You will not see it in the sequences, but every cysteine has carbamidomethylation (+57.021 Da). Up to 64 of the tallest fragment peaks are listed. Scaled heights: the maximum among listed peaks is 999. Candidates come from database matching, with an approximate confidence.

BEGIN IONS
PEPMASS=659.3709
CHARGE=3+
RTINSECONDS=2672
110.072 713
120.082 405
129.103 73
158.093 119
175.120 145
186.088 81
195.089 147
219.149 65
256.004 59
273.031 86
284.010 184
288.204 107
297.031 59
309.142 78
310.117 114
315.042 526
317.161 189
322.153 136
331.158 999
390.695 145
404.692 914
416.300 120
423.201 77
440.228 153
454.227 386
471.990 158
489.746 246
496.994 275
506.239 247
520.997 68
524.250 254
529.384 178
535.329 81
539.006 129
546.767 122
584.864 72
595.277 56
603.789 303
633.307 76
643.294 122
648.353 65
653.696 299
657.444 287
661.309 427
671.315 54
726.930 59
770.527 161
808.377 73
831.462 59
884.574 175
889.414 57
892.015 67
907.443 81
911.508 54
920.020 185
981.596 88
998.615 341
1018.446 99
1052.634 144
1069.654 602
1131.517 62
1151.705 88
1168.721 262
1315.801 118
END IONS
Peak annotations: 175.120 -> y1 +R, 288.204 -> y2 +I, 416.300 -> y3 +K, 529.384 -> y4 +L, 657.444 -> y5 +Q, 770.527 -> y6 +L, 884.574 -> y7 +N, 998.615 -> y8 +N, 1069.654 -> y9 +A, 535.329 -> y9^2, 1168.721 -> y10 +V, 584.864 -> y10^2, 1315.801 -> y11 +F, 726.930 -> y12^2 +H, 920.020 -> y16^2, 195.089 -> b2 +HG, 310.117 -> b3 +D, 423.201 -> b4 +L, 524.250 -> b5 +T, 661.309 -> b6 +H, 331.158 -> b6^2, 808.377 -> b7 +F, 404.692 -> b7^2, 907.443 -> b8 +V, 454.227 -> b8^2, 489.746 -> b9^2 +A, 546.767 -> b10^2 +N, 603.789 -> b11^2 +N, 158.093 -> y1-17, 981.596 -> y8-17, 1052.634 -> y9-17, 1151.705 -> y10-17, 911.508 -> y16-17^2, 506.239 -> b5-18, 643.294 -> b6-18, 322.153 -> b6-18^2, 595.277 -> b11-17^2, 653.696 -> precursor-17^3, 186.088 -> AN internal, 110.072 -> H immonium, 120.082 -> F immonium
First choice: HGDLTHFVANNLQLKIR (99%)
Modifications: none
Molecular formula: C88H142N28O24
Share of listed intensity explained: 77%
Cleavages seen: 16 of 16
Taxon: Homo sapiens

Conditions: Taxon: Homo sapiens. Proteolysis was carried out with trypsin. Ion dissociation was performed by HCD.